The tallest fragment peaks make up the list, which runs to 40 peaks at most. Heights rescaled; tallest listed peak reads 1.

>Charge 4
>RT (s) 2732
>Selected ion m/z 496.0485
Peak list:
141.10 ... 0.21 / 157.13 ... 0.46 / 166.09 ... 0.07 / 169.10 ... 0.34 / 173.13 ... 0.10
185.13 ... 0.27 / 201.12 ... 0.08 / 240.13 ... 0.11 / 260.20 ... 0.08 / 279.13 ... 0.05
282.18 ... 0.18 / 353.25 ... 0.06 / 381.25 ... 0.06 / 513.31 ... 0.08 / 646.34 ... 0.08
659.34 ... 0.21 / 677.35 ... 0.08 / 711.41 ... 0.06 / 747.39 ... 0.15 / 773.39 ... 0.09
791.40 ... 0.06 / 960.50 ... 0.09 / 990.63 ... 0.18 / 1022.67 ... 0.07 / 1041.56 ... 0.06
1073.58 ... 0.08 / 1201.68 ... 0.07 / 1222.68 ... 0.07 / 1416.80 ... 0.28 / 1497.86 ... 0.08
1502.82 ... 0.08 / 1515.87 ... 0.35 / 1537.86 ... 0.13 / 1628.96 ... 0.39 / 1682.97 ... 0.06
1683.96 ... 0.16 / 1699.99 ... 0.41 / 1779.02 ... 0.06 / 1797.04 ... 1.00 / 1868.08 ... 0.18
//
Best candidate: IAPALVSKKLNVTEQEKI
How sure: confident, 99%
Alternatives: none in contention
Elemental formula: C89H157N23O27
Theoretical neutral mass: 1980.1619 Da
Mass error: +1.5 ppm
Share of listed intensity explained: 77%
Source protein: Alpha-enolase (ENO1, P06733)
Location: 73-90
Organism: Homo sapiens
Neutral mass: 1980.165 Da
Order not fixed by the main ion series: S7-K8, N11-V12, E14-E16, K17-I18
Labelled peaks:
| m/z | ion |
|---|---|
| 141.10 | AP-CO internal |
| 157.13 | a2 |
| 169.10 | AP internal |
| 173.13 | VT-CO internal |
| 185.13 | b2 |
| 201.12 | VT internal |
| 240.13 | APA internal |
| 260.20 | y2 |
| 282.18 | b3 |
| 381.25 | PALV internal |
| 646.34 | y5 |
| 747.39 | y6 |
| 960.50 | y8 |
| 1073.58 | y9 |
| 1201.68 | y10 |
| 1416.80 | y12 |
| 1497.86 | y13-H2O |
| 1515.87 | y13 |
| 1628.96 | y14 |
| 1682.97 | y15-NH3 |
| 1699.99 | y15 |
| 1779.02 | y16-H2O |
| 1797.04 | y16 |
| 1868.08 | y17 |

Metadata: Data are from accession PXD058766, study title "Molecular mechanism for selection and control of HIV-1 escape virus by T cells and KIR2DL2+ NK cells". Species listed for the study: Homo sapiens and Human immunodeficiency virus 1. The peptides went into the measurement without being digested by a protease. Instrument: Q Exactive HF.